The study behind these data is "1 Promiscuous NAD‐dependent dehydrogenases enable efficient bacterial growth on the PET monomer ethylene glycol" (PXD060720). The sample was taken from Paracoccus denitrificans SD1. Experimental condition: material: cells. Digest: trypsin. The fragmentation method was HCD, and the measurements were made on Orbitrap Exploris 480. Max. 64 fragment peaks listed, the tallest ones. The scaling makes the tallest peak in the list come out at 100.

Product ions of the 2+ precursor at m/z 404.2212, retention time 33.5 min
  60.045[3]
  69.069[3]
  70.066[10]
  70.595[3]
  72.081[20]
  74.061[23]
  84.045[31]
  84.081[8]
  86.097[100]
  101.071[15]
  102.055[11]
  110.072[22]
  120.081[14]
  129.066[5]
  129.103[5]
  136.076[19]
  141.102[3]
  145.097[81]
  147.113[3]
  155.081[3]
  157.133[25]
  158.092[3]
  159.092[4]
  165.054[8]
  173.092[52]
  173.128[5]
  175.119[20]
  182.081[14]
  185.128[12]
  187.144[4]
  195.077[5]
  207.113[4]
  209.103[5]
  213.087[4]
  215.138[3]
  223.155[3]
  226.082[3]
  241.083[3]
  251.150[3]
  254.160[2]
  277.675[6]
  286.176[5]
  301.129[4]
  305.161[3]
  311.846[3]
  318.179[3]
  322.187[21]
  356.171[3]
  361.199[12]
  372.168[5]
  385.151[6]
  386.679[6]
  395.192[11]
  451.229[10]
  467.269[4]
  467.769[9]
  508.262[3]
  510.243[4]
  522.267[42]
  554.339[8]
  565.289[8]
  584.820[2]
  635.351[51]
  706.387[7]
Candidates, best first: {"TALAEFR": "99%"}
Precursor mass error: -1.0 ppm
Protein: DNA gyrase subunit A (gyrA, A1B8T7)
Taxon: Paracoccus denitrificans
Peak annotations: 74.06 a1, 84.05 E-H2O immonium, 86.10 L/I immonium, 102.06 E immonium, 120.08 F immonium, 145.10 a2, 155.08 b2-H2O, 157.13 AL-CO internal, 158.09 y1-NH3, 173.09 b2, 175.12 y1, 185.13 AL internal, 286.18 b3, 305.16 y2-NH3, 318.18 y5^2, 322.19 y2, 451.23 y3, 522.27 y4, 635.35 y5, 706.39 y6